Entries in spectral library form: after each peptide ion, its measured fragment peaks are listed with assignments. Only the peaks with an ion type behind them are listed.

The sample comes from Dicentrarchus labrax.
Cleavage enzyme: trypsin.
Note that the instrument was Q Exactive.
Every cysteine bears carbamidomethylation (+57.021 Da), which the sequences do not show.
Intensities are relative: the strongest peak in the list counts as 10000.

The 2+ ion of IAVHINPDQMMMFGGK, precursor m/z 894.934
129.102/7504 <y1-H2O>,130.086/3273 <y1-NH3>,147.113/4708 <y1>,185.128/3616 <b2>,186.123/2287 <y2-H2O>,261.155/8691 <y3>,308.172/2465 <internal AVH>,393.260/3643 <a4>,408.223/5955 <y4>,421.257/10000 <b4>
534.340/4808 <b5>,539.265/3214 <y5>,648.383/2788 <b6>,860.463/2723 <b8>,1141.481/8462 <y10>,1255.525/7164 <y11>,1368.609/4457 <y12>
Assignment confidence: 99%

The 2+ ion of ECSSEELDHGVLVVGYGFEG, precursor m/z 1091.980
177.102/4143 <internal GF-CO>,187.071/6543 <y2-H2O>,205.082/2686 <y2>,205.097/4158 <internal GF>,221.092/1791 <internal GY>,249.124/1691 <internal FE-CO>,277.118/1694 <internal FE>,278.113/5264 <internal GYG>,290.079/2017 <b2>,334.139/3325 <y3-H2O>
352.149/1949 <y3>,425.181/3445 <internal GYGF>,554.226/1820 <y5-H2O>,629.256/1656 <y6>,678.787/1877 <b12 2+>,728.325/3079 <y7>,1087.393/1927 <b9>,1144.424/2010 <b10>,1215.494/1902 <a11>,1225.487/3386 <b11-H2O>
1243.489/7632 <b11>,1338.558/5044 <b12-H2O>,1356.583/8921 <b12>,1437.631/4512 <b13-H2O>,1455.641/10000 <b13>,1554.703/6968 <b14>,1611.741/2036 <b15>
Assignment confidence: 99%